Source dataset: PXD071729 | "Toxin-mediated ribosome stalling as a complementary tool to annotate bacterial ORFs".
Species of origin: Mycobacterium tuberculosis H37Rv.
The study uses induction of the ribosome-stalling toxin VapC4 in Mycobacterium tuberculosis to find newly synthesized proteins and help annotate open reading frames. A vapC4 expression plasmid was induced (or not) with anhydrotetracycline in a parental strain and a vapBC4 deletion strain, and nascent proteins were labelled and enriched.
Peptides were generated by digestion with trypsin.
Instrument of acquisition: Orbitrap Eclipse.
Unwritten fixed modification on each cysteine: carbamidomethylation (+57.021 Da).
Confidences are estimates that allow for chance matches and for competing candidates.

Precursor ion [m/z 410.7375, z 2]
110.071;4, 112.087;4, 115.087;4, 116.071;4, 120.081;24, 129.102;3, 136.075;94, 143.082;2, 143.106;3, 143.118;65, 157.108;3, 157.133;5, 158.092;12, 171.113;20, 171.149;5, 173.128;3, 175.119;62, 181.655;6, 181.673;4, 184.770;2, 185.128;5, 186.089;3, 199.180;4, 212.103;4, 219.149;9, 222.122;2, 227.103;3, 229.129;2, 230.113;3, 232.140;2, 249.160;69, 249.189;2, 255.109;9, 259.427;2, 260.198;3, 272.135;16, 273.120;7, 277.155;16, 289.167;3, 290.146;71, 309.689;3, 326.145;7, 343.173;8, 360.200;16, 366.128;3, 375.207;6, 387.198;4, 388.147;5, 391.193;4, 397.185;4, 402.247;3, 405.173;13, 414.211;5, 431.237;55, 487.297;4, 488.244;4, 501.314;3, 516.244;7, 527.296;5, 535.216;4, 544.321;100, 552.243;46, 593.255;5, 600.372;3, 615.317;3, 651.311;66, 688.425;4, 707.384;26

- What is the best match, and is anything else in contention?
  LYLAANR
Assignment confidence: firm

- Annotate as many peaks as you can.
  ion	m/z
y1	175.119
y3	360.200
y4	431.237
y5	544.321
y6	707.384
b2	277.155
y1-H2O	157.108
y1-NH3	158.092
y2-NH3	272.135
y3-NH3	343.173
y4-NH3	414.211
y5-NH3	527.296
a2	249.160
internal AA-CO	115.087
internal AA	143.082
internal LA-CO	157.133
internal LA	185.128
internal AN	186.089
immonium R-NH3	112.087
immonium Y	136.075

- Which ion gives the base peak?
  The m/z 544.321 peak is y5, meaning the last 5 residues (LAANR), charge 1+.

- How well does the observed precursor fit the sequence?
  Calculated m/z 410.7374 implies an error of +0.2 ppm.

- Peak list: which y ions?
  y1, y3, y4, y5 and y6.

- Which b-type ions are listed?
  b2.